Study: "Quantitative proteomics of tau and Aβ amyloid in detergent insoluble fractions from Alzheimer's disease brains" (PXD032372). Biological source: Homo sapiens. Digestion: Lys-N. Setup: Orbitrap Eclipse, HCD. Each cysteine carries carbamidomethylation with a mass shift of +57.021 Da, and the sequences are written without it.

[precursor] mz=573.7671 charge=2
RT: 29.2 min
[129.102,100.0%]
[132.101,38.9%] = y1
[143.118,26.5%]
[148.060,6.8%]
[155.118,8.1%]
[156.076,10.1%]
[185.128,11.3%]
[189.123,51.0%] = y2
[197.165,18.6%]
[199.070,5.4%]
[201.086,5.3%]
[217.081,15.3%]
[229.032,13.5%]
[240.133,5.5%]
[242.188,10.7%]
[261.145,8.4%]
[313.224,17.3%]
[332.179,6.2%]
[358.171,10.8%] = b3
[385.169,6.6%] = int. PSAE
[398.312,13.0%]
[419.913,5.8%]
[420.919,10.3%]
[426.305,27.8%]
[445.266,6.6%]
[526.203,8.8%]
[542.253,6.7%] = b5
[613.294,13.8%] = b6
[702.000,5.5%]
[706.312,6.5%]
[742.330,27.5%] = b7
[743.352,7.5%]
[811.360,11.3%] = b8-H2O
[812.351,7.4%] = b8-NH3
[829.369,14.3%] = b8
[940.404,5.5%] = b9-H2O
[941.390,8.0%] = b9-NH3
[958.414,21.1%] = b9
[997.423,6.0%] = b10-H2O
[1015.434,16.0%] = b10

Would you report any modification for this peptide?
Nope.

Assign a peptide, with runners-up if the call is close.
KNDPSAESEGL
Estimated probability: 0.99
Next best: none close

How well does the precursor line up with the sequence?
Theory gives m/z 573.7673; the error is then -0.3 ppm.

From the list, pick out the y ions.
y1 and y2.